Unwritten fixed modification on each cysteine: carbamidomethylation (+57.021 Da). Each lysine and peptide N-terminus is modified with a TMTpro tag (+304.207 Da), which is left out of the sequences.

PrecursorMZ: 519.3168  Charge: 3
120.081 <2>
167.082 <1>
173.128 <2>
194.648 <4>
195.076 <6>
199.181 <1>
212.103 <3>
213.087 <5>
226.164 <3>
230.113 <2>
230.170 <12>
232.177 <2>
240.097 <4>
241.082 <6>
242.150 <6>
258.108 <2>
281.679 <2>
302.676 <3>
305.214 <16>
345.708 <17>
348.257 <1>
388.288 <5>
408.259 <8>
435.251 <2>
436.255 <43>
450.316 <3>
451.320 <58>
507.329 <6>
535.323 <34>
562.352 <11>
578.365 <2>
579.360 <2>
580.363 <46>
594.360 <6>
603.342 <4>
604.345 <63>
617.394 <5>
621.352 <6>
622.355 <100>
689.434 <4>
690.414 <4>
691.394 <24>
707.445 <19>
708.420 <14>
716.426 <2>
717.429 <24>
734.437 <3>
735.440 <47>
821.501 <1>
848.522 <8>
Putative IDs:
1) MVSLLQEK (almost certain, 99%)
Modifications: only the fixed ones
Elemental formula: C57[13C]14H124N12[15N]4O19S
Calculated monoisotopic mass: 1554.9300 Da
Mass error: -0.9 ppm
Share of listed intensity explained: 87%
Bond coverage: 7 of 7
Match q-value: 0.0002
Measured neutral mass: 1554.929 Da
Peak annotations:
226.164,y1++
230.113,internal QE-CO
240.097,internal QE-H2O
242.150,internal LQ
258.108,internal QE
281.679,y2-H2O++
305.214,cleaved tag
345.708,y3-H2O++
408.259,a1
436.255,b1
451.320,y1
507.329,a2
535.323,b2
562.352,y2-H2O
580.363,y2
594.360,a3
604.345,b3-H2O
622.355,b3
690.414,y3-H2O
691.394,y3-NH3
707.445,a4
708.420,y3
717.429,b4-H2O
735.440,b4
821.501,y4
848.522,b5

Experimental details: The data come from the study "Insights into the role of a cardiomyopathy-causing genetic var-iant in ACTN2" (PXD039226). Sample source (organism): Mus musculus. Recorded for this sample: strain: C57BL/6J; material: embryonic heart ventricle; time: embryonic day 15.5; multiplexed genotypes: wild type and homozygous Actn2 p.Met228Thr (6 each). The digestion used trypsin. The instrument was Q Exactive HF.